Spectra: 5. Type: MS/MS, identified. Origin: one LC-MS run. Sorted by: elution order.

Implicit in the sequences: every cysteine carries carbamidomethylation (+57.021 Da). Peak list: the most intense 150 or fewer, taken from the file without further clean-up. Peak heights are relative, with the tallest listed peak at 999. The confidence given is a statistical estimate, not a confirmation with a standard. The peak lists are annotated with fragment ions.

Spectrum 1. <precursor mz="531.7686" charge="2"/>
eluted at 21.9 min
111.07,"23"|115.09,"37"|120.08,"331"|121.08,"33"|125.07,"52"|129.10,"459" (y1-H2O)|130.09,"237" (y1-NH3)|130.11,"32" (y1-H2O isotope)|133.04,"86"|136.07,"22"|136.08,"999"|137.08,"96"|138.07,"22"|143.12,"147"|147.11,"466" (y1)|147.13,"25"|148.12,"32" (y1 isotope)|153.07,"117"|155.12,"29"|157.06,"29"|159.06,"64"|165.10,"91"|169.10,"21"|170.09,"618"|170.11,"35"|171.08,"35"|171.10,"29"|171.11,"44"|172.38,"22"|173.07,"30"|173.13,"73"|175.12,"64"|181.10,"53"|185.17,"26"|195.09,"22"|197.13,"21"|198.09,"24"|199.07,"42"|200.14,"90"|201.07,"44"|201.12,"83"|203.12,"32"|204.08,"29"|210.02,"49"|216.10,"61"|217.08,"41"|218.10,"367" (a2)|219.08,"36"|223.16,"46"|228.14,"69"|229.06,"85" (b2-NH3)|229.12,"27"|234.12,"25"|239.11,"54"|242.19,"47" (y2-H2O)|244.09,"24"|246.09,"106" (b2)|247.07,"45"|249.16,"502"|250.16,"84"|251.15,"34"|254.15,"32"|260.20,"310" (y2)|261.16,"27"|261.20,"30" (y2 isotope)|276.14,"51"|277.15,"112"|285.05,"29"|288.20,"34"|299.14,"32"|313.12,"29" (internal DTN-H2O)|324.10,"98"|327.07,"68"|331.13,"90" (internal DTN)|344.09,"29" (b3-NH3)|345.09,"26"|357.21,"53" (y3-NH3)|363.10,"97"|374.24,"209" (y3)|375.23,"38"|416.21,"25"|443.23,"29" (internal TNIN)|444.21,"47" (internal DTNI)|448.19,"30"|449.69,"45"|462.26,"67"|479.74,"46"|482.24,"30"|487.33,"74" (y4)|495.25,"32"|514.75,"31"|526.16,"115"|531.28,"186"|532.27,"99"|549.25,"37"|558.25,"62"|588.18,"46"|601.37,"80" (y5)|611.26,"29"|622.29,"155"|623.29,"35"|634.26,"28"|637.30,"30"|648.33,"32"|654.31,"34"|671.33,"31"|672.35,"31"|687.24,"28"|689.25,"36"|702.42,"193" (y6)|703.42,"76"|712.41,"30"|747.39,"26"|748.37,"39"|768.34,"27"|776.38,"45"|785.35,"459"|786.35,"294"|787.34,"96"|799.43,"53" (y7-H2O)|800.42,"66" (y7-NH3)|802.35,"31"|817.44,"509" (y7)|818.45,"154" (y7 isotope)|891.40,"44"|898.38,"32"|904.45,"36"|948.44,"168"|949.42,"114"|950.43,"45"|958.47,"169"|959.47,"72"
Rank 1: NMDTNINIK (near certain, 99%)
Calculated monoisotopic mass: 1061.5175 Da | Precursor error: +4.8 ppm | Backbone bonds with an ion: 7 of 8 | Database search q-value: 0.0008

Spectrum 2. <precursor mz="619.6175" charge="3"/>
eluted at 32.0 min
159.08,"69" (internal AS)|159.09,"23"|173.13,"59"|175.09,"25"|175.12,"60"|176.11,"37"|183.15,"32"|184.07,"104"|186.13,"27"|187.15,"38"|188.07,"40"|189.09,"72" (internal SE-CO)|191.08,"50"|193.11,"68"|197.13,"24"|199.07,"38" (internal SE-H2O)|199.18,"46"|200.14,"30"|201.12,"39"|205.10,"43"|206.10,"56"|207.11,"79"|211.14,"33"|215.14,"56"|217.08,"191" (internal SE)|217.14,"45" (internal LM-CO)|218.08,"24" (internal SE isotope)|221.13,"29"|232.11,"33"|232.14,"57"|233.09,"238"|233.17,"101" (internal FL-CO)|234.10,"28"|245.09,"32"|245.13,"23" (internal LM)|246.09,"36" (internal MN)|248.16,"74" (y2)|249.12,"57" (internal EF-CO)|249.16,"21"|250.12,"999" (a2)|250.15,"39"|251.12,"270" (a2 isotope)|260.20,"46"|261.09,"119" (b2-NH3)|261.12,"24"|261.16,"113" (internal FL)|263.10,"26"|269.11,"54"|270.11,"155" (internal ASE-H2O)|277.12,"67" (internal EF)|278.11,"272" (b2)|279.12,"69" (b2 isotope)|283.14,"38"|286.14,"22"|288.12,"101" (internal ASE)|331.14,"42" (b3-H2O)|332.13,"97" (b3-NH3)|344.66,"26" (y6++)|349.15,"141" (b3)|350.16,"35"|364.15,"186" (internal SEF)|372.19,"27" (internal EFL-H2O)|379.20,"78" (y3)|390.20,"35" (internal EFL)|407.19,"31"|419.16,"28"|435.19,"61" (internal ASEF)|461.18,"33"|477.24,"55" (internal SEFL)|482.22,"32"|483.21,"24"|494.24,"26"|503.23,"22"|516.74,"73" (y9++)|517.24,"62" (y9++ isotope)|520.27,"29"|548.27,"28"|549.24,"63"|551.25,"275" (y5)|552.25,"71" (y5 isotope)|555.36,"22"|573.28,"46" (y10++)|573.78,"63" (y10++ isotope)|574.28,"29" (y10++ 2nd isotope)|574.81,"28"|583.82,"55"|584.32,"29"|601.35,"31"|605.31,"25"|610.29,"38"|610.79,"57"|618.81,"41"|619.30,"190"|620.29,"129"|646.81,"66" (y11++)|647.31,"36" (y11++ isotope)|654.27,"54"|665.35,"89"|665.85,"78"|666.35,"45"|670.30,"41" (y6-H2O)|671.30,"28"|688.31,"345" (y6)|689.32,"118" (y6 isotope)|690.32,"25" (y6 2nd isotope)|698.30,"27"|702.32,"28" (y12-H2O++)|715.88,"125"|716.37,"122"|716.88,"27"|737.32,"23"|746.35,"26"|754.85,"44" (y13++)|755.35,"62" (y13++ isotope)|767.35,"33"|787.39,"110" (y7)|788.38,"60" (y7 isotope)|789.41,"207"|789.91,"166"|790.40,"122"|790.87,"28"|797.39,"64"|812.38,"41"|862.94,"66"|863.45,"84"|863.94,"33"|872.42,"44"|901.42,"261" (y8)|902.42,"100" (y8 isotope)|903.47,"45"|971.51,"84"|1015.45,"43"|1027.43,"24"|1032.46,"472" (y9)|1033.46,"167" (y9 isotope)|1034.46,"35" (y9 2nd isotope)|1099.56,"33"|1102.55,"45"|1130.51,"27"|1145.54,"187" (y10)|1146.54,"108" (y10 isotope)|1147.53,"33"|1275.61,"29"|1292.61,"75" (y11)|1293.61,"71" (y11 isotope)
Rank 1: NYASEFLMNVHGDMTK (near certain, 99%)
Calculated monoisotopic mass: 1855.8233 Da | Precursor error: +4.0 ppm | Backbone bonds with an ion: 11 of 15 | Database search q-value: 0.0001

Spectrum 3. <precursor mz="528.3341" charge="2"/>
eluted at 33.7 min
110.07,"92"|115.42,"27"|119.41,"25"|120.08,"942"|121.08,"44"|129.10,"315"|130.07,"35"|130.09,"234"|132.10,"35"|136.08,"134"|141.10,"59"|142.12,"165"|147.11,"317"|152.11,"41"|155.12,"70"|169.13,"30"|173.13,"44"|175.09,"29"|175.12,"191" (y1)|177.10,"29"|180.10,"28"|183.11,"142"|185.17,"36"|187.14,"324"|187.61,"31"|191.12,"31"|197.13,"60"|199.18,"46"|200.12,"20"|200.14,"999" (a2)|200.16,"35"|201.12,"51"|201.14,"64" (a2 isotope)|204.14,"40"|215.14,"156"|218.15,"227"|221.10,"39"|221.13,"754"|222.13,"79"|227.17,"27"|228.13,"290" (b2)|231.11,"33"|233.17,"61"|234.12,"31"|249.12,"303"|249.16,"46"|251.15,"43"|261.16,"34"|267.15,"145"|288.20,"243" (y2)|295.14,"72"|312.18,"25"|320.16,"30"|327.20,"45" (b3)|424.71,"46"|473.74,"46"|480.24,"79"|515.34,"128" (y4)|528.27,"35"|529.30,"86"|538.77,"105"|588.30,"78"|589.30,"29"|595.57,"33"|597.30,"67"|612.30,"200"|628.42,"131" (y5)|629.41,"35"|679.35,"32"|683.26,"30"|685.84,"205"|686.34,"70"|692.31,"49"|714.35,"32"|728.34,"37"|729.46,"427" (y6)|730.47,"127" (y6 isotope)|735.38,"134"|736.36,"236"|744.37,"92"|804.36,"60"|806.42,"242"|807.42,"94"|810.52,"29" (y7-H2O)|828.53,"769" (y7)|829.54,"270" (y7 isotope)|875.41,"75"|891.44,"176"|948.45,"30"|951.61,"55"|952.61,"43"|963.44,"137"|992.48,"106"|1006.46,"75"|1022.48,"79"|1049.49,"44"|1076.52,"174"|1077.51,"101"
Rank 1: NIVTINLIR (near certain, 99%)
Calculated monoisotopic mass: 1054.6499 Da | Precursor error: +3.6 ppm | Backbone bonds with an ion: 6 of 8 | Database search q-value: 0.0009

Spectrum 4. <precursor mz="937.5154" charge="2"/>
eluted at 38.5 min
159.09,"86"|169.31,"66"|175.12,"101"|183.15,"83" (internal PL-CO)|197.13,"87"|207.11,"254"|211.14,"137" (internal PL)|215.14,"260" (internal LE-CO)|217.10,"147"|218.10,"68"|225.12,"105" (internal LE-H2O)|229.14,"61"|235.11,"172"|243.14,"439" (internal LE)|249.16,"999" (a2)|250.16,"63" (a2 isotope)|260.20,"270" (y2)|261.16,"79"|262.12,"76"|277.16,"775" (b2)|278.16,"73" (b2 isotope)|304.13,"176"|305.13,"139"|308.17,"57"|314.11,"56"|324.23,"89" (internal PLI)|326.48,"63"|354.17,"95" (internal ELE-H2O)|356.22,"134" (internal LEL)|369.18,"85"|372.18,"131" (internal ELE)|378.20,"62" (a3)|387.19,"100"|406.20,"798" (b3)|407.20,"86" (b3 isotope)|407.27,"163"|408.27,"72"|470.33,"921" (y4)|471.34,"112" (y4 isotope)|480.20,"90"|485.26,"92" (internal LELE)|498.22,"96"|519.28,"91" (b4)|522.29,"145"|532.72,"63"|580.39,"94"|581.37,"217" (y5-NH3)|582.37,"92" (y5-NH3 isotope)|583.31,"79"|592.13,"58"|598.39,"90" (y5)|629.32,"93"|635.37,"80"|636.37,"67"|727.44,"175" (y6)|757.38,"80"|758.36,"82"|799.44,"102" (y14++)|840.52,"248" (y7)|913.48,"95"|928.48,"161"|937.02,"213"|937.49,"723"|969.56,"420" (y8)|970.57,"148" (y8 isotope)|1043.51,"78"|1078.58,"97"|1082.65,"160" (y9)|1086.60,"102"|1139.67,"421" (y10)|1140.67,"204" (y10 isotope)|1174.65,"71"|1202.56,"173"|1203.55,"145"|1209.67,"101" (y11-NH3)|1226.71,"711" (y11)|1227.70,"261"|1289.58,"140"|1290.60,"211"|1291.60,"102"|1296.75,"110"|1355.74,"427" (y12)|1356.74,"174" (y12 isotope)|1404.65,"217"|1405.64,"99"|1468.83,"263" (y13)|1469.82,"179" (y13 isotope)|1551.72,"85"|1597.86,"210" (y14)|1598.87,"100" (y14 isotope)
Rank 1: YLELESGIELEQPLIK (near certain, 99%)
Calculated monoisotopic mass: 1873.0084 Da | Precursor error: +4.2 ppm | Backbone bonds with an ion: 12 of 15 | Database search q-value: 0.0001

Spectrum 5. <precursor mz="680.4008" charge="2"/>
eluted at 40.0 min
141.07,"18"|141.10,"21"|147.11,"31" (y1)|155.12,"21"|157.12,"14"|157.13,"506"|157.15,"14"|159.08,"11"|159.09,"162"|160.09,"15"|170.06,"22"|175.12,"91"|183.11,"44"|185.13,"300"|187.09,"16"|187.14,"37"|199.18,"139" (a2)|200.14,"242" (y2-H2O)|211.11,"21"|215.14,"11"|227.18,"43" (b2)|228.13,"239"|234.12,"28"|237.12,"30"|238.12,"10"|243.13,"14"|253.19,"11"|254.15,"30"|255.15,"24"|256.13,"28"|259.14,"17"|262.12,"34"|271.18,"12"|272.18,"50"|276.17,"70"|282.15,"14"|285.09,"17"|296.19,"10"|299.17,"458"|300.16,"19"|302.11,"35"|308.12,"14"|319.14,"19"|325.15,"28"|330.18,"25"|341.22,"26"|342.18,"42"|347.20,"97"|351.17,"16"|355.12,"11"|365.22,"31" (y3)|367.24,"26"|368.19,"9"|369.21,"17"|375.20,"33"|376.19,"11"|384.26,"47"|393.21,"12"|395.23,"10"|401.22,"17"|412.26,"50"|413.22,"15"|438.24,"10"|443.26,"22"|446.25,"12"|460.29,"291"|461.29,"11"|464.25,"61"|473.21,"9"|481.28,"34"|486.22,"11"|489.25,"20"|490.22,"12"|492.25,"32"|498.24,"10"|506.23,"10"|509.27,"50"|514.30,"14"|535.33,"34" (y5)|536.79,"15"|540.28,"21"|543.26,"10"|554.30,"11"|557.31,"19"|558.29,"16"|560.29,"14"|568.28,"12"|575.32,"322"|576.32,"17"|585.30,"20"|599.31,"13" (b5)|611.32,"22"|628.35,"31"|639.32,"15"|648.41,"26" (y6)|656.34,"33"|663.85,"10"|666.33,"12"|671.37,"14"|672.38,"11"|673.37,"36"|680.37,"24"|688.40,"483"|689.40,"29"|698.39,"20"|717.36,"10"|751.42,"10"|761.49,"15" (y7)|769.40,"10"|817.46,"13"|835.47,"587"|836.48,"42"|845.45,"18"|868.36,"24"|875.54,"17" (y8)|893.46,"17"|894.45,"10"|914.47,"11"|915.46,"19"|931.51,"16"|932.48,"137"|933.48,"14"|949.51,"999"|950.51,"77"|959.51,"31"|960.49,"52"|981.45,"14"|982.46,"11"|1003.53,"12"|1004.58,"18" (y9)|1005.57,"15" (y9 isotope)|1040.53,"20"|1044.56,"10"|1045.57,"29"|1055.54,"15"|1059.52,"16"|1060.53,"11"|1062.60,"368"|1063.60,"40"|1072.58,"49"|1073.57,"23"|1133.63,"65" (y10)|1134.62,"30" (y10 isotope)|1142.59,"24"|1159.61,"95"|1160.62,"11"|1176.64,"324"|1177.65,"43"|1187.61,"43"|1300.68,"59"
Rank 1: IIEENIIAVFAK (very likely, 90%)
Calculated monoisotopic mass: 1358.7810 Da | Precursor error: +4.5 ppm | Backbone bonds with an ion: 8 of 11 | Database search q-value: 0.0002
Further peaks fit a co-eluting peptide: ALNLNFIDLATR, 2+, precursor 680.89. Ions: y1 175.12, b2 185.13, y2 276.17, b3 299.17, y3 347.20, b4 412.26, y4 460.29, y5 575.32, b6 673.37, y6 688.40, y7 835.47, y8 949.51, y9 1062.60, y10 1176.64

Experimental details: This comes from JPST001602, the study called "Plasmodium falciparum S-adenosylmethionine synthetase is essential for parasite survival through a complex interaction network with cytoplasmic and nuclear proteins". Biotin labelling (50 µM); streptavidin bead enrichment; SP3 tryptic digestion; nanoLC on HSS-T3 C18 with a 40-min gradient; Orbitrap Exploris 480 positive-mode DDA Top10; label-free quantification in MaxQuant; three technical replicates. Enzymatic digestion was performed using trypsin. MS/MS fragmentation: HCD.